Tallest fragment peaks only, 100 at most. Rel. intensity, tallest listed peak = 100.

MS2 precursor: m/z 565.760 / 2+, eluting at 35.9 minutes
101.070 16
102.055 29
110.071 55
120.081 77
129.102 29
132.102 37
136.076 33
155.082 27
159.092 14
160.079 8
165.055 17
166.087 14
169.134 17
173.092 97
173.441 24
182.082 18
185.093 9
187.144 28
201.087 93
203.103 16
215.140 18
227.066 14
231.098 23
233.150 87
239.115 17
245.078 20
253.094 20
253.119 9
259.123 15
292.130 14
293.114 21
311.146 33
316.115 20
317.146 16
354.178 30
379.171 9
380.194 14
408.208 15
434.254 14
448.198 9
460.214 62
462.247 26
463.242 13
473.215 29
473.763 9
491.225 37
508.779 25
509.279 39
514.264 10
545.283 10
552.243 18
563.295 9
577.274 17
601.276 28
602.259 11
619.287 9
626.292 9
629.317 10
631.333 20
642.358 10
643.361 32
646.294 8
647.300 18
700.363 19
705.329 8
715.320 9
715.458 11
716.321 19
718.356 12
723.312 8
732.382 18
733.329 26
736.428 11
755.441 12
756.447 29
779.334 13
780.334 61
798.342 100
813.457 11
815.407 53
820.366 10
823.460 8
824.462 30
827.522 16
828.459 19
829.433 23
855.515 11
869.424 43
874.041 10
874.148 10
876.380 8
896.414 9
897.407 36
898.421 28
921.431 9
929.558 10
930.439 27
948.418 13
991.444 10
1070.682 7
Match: AEDPVQHTSF, 99%
Modified residues: none | Chemical formula: C49H71N13O18 | Calculated mass: 1129.5040 Da | Share of listed intensity explained: 30% | Bond coverage: 7 of 9 | Protein's organism: Homo sapiens | Precursor neutral mass: 1129.505 Da
Marked peaks: 166.087 (y1), 253.119 (y2), 491.225 (y4), 619.287 (y5), 718.356 (y6), 815.407 (y7), 408.208 (y7(2+)), 930.439 (y8), 201.087 (b2), 316.115 (b3), 473.215 (y4-H2O), 601.276 (y5-H2O), 602.259 (y5-NH3), 948.418 (b9-NH3), 173.092 (a2), 462.247 (internal PVQH), 563.295 (internal PVQHT), 101.070 (imm(Q)), 102.055 (imm(E)), 110.071 (imm(H)), 120.081 (imm(F))

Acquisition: organism=Homo sapiens. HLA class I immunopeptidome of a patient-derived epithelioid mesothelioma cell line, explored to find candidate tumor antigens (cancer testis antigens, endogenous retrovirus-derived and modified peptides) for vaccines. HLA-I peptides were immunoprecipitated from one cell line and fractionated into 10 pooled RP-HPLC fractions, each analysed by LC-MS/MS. There was no protease digestion in this experiment. Spectra were acquired on Orbitrap Fusion.